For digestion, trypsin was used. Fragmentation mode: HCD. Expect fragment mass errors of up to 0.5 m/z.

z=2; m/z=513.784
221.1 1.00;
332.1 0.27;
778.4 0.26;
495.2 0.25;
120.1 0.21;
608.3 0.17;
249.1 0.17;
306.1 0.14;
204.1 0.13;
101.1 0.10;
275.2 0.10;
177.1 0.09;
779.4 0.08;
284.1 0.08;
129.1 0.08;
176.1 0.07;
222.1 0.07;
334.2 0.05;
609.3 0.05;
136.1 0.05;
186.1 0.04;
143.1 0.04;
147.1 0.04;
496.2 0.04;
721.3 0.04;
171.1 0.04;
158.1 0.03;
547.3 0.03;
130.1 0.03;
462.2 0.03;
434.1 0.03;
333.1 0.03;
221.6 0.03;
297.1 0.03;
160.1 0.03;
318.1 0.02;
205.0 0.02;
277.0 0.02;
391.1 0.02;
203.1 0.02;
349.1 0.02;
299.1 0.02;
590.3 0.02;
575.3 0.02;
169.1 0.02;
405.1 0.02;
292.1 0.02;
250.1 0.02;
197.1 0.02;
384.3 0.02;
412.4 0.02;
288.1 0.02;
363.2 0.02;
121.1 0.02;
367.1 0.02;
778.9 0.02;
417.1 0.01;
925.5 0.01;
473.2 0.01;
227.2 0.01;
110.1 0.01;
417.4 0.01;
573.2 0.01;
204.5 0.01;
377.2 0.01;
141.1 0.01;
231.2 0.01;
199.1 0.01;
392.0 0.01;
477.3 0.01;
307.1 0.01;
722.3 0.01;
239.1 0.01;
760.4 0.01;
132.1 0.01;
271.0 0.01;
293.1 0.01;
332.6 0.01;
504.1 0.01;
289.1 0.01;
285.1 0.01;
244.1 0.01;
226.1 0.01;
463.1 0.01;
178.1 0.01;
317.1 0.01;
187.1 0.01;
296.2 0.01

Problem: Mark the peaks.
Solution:
mz,ion
120.1,imm F
129.1,y(1)-H2O
136.1,imm Y
147.1,y(1)
186.1,y(2)-H2O
204.1,y(2)
221.1,a(2)
249.1,b(2)
275.2,y(3)
306.1,b(3)
332.1,y(4)
391.1,a(4)
495.2,y(5)
496.2,y(5) M+1
608.3,y(6)
609.3,y(6) M+1
721.3,y(7)
722.3,y(7) M+1
778.4,y(8)

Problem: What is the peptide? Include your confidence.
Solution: TFGILYGAGK - 99%

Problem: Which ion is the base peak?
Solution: That's a(2) at m/z 221.1, in other words the first 2 residues (TF), charge 1+, minus CO.

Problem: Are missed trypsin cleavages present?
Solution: No, none.

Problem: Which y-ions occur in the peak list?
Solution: y1, y2, y3, y4, y5, y6, y7 and y8.

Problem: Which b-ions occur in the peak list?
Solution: b2 and b3.